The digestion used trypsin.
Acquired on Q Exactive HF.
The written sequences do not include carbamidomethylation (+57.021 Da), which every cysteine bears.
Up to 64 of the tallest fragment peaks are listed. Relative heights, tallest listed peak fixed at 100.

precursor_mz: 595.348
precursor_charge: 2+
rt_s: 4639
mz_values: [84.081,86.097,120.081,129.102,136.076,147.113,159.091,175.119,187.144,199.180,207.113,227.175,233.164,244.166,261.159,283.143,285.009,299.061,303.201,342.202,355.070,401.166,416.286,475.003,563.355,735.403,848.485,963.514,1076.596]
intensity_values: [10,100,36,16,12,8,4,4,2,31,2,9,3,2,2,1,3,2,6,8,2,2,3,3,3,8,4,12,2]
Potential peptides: {"LLDLGDFIGVK": "50%", "LLDIGDFIGVK": "50%"}
Leucine and isoleucine cannot be told apart here.
Observed mass: 1188.681 Da
Peak annotations for the leading candidate: 86.097 immonium L/I | 120.081 immonium F | 199.180 a2 | 129.102 y1-H2O | 963.514 y9 | 84.081 immonium K-NH3 | 227.175 b2 | 342.202 b3 | 735.403 y7 | 147.113 y1 | 303.201 y3 | 848.485 y8 | 233.164 int FI-CO | 563.355 y5 | 416.286 y4 | 401.166 int DLGD | 1076.596 y10 | 261.159 int FI